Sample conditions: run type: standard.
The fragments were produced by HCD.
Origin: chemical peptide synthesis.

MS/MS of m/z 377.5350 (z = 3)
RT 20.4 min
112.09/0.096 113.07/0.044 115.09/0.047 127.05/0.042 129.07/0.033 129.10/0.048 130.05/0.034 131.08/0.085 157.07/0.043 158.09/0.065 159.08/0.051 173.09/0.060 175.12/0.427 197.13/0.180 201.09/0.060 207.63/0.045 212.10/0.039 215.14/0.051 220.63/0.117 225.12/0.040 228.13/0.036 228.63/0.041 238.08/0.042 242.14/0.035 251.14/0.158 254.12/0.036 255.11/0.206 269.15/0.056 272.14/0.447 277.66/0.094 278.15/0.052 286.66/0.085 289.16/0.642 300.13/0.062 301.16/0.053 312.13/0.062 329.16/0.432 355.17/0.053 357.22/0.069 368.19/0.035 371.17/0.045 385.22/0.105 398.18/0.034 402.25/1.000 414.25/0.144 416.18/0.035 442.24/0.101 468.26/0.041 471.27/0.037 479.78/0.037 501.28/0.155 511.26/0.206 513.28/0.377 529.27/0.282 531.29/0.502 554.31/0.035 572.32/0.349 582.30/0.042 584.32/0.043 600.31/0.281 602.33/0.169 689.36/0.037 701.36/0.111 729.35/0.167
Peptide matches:
1. GDRLSAEINR (0.99)
Elemental formula: C45H79N17O17
Calculated mass: 1129.5840 Da
Precursor error: -0.7 ppm
Bonds covered: 8 of 9
Order not shown by the fragments: G1-D2
Annotation: 112.09 imm(R-NH3), 131.08 internal-SA-CO, 158.09 y1-NH3+, 159.08 internal-SA, 173.09 internal-AE-CO, 175.12 y1+, 201.09 internal-AE, 228.13 internal-IN, 272.14 y2-NH3+, 289.16 y2+, 301.16 a3+, 312.13 b3-NH3+, 329.16 b3+, 357.22 internal-RLS, 385.22 y3-NH3+, 402.25 y3+, 414.25 a4+, 442.24 b4+, 471.27 y8-NH3++, 479.78 y8++, 501.28 a5+, 511.26 b5-H2O+, 513.28 y4-H2O+, 529.27 b5+, 531.29 y4+, 572.32 a6+, 582.30 b6-H2O+, 584.32 y5-H2O+, 600.31 b6+, 602.33 y5+, 689.36 y6+, 701.36 a7+, 729.35 b7+